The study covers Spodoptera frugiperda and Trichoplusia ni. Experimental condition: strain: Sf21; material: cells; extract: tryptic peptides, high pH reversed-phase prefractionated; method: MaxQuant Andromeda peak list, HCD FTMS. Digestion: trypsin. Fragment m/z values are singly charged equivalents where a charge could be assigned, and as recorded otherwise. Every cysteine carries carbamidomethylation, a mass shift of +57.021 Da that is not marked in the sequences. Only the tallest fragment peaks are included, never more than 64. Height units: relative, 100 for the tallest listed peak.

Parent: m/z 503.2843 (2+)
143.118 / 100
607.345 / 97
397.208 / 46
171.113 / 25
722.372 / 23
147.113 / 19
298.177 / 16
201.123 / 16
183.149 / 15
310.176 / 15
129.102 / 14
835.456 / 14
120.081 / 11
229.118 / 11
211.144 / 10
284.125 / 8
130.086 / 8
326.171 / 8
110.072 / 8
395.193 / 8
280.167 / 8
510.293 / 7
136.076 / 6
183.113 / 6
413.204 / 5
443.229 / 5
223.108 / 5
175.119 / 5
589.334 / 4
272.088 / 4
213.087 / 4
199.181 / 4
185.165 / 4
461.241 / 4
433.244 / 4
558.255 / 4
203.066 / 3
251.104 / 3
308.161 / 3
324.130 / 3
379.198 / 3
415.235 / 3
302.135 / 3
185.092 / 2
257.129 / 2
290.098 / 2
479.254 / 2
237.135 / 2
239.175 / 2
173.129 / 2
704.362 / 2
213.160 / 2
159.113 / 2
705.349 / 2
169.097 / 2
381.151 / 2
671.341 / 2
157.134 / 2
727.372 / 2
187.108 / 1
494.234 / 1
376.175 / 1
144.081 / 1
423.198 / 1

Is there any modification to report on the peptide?
No modification to report.

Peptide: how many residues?
A total of 9 residues.

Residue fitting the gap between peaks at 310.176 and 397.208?
The separation is 87.032, consistent with serine (S) at residue mass 87.032.

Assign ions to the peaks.
129.10 -> y1-H2O+, 130.09 -> y1-NH3+, 136.08 -> imm. Y, 143.12 -> a2+, 147.11 -> y1+, 171.11 -> b2+, 173.13 -> int(IS-CO), 183.11 -> int(IS-H2O), 183.15 -> int(PI-CO), 185.09 -> int(DP-CO), 201.12 -> int(IS), 211.14 -> int(PI), 213.09 -> int(DP), 223.11 -> int(SY-CO), 229.12 -> int(ID), 251.10 -> int(SY), 280.17 -> int(PIS-H2O), 298.18 -> int(PIS), 310.18 -> y2+, 326.17 -> int(IDP), 379.20 -> y3-H2O+, 397.21 -> y3+, 413.20 -> int(DPIS), 461.24 -> int(PISY), 510.29 -> y4+, 589.33 -> y5-H2O+, 607.35 -> y5+, 704.36 -> y6-H2O+, 705.35 -> y6-NH3+, 722.37 -> y6+, 835.46 -> y7+

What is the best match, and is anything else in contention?
GLIDPISYK
How sure: almost certain
Other candidates: -

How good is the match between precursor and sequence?
By calculation the m/z is 503.2844, which means an error of -0.2 ppm.

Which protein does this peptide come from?
Uncharacterized protein LOC118277469 isoform X1 (LOC118277469, A0A9R0EX24, Spodoptera frugiperda), residues 2529 to 2537; it is shared, with other genes numbering 1.

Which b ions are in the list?
b2.